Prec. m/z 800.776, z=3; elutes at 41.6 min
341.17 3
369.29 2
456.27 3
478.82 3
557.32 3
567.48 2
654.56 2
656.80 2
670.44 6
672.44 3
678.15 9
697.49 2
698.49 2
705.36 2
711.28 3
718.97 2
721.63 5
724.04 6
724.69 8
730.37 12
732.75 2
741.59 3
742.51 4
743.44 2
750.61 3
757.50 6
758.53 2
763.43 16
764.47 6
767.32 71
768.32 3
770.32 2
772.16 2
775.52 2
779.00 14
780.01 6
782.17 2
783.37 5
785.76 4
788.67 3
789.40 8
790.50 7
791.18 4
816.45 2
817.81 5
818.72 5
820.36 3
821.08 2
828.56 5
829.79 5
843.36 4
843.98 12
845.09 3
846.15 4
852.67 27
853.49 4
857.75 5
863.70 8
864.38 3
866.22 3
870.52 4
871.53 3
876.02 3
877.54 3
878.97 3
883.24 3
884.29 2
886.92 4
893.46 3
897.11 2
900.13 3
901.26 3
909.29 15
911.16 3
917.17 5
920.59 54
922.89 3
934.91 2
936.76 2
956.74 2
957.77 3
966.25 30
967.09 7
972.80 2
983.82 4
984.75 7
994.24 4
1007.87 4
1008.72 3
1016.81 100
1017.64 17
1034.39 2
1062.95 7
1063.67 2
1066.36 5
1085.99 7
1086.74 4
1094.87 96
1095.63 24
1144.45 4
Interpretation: IVGVTNLM[Oxidation]DENEIKSALTPVLK (very high, 99%)
Mods: oxidation on M8
Formula: C105H182N26O35S
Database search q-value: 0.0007
Species: Mesomycoplasma hyopneumoniae
Precursor neutral mass: 2399.306 Da
Ion assignments:
* 369.29 = b4
* 456.27 = y4
* 557.32 = y5
* 670.44 = y6
* 678.15 = y18^3
* 697.49 = b7
* 730.37 = y20^3
* 741.59 = y7
* 763.43 = y21^3
* 779.00 = y14^2
* 828.56 = y8
* 852.67 = y15^2
* 909.29 = y16^2
* 966.25 = y17^2
* 1016.81 = y18^2
* 1094.87 = y20^2

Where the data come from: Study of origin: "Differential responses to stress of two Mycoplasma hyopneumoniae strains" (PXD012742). Organisms in this study: Mesomycoplasma hyopneumoniae J and Mesomycoplasma hyopneumoniae 7448. Sample details: strain: 7448; treatment: control (no stress). Proteolytic enzyme: trypsin. Instrument: LTQ Orbitrap Elite; fragmentation: CID. Expect fragment mass errors of up to 0.5 m/z.